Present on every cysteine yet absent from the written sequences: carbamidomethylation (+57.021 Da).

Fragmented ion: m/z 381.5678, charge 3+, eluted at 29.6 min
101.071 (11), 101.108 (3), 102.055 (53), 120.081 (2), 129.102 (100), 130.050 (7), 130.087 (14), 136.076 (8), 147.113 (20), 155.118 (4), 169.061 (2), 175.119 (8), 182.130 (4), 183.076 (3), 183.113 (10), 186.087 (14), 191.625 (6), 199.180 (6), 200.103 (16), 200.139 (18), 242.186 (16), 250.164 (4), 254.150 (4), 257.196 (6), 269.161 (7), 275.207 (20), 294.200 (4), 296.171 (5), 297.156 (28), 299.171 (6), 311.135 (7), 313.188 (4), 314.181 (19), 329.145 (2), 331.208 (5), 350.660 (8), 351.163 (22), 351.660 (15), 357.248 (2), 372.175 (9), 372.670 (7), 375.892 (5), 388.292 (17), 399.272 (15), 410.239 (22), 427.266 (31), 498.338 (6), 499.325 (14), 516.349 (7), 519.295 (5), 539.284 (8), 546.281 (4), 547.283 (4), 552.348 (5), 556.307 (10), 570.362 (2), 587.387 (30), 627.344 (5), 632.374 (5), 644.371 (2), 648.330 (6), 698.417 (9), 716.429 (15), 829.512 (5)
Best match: KANIEAQLKK
Probability: 99%
PTMs: none | Molecular formula: C50H91N15O15 | Theoretical neutral mass: 1141.6819 Da | Mass error: -0.3 ppm | Bonds covered: 8 of 9 | Neutral mass: 1141.682 Da
Peak annotations:
* 101.071 = imm(Q)
* 101.108 = a1
* 102.055 = imm(E)
* 129.102 = y1-H2O
* 130.087 = y1-NH3
* 147.113 = y1
* 182.130 = b2-H2O
* 183.113 = b2-NH3
* 186.087 = internal AN
* 200.103 = internal AQ
* 200.139 = b2
* 242.186 = internal LK
* 250.164 = y4-NH3²⁺
* 257.196 = y2-H2O
* 275.207 = y2
* 294.200 = y5²⁺
* 296.171 = b3-H2O
* 297.156 = b3-NH3
* 299.171 = internal ANI
* 311.135 = internal EAQ-H2O
* 313.188 = internal AQL
* 314.181 = b3
* 329.145 = internal EAQ
* 375.892 = precursor-NH3³⁺
* 388.292 = y3
* 399.272 = a4
* 410.239 = b4-NH3
* 427.266 = b4
* 498.338 = y4-H2O
* 499.325 = y4-NH3
* 516.349 = y4
* 539.284 = b5-NH3
* 556.307 = b5
* 570.362 = y5-NH3
* 587.387 = y5
* 627.344 = b6
* 698.417 = y6-H2O
* 716.429 = y6
* 829.512 = y7

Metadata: The enzyme used for digestion was trypsin. The spectra were recorded on Q Exactive.